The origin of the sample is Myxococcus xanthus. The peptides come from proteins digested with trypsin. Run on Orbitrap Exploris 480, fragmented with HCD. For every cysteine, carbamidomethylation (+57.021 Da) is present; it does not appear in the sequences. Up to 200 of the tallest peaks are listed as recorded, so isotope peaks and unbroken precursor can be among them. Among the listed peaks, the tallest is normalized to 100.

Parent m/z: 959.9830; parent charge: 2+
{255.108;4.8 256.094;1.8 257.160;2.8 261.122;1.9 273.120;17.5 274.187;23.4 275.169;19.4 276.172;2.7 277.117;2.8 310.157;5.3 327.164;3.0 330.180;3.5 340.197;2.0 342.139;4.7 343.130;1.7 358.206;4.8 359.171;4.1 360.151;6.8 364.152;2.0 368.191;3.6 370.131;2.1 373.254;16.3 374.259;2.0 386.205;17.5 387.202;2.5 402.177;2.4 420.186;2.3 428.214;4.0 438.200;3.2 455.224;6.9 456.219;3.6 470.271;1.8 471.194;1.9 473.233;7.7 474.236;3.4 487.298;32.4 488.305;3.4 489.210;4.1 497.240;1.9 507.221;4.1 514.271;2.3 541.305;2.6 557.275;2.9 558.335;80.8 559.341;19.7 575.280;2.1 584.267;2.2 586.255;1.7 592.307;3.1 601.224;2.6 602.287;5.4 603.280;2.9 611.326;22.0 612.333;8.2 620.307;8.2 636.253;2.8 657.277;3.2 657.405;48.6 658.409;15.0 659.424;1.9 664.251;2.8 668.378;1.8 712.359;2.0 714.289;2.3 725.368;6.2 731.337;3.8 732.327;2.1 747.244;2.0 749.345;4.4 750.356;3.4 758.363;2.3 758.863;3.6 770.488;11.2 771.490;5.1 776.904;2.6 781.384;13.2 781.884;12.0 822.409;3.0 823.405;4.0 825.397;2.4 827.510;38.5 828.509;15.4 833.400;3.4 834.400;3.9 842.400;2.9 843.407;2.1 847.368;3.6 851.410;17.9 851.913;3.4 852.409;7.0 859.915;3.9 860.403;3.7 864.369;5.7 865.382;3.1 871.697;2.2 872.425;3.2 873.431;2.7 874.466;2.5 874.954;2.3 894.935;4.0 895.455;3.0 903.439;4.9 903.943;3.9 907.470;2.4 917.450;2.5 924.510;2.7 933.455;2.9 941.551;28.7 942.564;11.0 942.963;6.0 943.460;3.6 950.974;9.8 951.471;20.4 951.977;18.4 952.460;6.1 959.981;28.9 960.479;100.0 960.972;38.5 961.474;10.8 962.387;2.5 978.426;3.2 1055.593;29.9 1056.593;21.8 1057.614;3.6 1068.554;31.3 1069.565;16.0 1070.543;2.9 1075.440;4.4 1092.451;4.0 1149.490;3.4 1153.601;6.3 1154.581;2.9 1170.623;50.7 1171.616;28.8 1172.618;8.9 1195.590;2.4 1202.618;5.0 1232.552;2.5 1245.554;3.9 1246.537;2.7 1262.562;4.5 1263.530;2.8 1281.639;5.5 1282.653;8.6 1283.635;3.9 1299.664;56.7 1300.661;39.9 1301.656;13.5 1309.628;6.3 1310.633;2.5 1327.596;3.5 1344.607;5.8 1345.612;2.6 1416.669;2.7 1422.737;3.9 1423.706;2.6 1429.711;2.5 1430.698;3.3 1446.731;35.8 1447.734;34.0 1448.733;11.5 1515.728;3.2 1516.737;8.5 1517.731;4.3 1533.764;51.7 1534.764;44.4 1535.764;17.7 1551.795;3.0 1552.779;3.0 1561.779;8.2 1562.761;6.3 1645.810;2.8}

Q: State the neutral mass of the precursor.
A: By the relation M = (m/z − 1.00728) × 2, M is 1917.951 Da.

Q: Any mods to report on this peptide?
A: None to report.

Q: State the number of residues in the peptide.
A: 18 residues in total.

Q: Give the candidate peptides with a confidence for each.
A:
  LSGQSFEDNNGLVANVVR | 99%

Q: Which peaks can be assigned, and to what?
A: 255.11 internal-SGQ-H2O, 257.16 y2-NH3, 273.12 internal-SGQ, 274.19 y2, 277.12 internal-FE, 358.21 a4, 360.15 internal-SGQS, 364.15 internal-SFE, 368.19 b4-H2O, 373.25 y3, 374.26 y3 M+1, 386.21 b4, 420.19 internal-GQSF, 455.22 b5-H2O, 470.27 y4-NH3, 473.23 b5, 474.24 b5 M+1, 487.30 y4, 488.31 y4 M+1, 541.31 y5-NH3, 558.34 y5, 559.34 y5 M+1, 592.31 a6, 602.29 b6-H2O, 603.28 b6-NH3, 620.31 b6, 657.41 y6, 658.41 y6 M+1, 731.34 b7-H2O, 732.33 b7-NH3, 749.35 b7, 758.86 y14-NH3++, 770.49 y7, 771.49 y7 M+1, 822.41 y15-H2O++, 827.51 y8, 828.51 y8 M+1, 851.41 y16-NH3++, 851.91 y16-NH3++ M+1, 864.37 b8, 894.94 y17-NH3++, 903.44 y17++, 903.94 y17++ M+1, 941.55 y9, 950.97 precursor-H2O++, 951.47 precursor-NH3++, 951.98 precursor-NH3++ M+1, 959.98 precursor++, 978.43 b9, 1055.59 y10, 1056.59 y10 M+1, 1075.44 b10-NH3, 1092.45 b10, 1149.49 b11, 1153.60 y11-NH3, 1170.62 y11, 1171.62 y11 M+1, 1172.62 y11 M+2, 1262.56 b12, 1281.64 y12-H2O, 1282.65 y12-H2O M+1, 1299.66 y12, 1300.66 y12 M+1, 1301.66 y12 M+2, 1344.61 b13-NH3, 1345.61 b13-NH3 M+1, 1429.71 y13-NH3, 1446.73 y13, 1447.73 y13 M+1, 1448.73 y13 M+2, 1516.74 y14-NH3, 1517.73 y14-NH3 M+1, 1533.76 y14, 1534.76 y14 M+1, 1535.76 y14 M+2

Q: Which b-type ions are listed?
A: b4, b5, b6, b7, b8, b9, b10, b11 and b12.

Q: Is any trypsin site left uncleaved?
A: It has none.